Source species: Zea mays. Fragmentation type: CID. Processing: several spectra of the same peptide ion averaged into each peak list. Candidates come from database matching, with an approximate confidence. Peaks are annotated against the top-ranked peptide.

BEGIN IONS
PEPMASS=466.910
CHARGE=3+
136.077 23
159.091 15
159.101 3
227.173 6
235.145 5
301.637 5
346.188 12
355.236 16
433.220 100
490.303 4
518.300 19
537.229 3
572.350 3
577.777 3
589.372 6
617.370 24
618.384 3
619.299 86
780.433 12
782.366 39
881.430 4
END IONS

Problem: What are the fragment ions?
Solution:
346.188	y3
433.220	y4
619.299	y5
782.366	y6
881.430	y7
227.173	b2
355.236	b3
518.300	b4
617.370	b5
780.433	b6
301.637	y5-NH3^2
577.777	y9-H2O^2
490.303	a4
589.372	a5
136.077	Imm-Y
159.091	Imm-W

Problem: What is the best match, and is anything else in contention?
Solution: LLQYVYWSNGR
Probability correct: 99%

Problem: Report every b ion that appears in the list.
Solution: b2, b3, b4, b5 and b6.

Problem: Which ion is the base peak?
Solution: m/z 433.220 is identified as y4, representing the last 4 residues (SNGR), charge 1+.

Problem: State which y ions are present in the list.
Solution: y3, y4, y5, y6 and y7.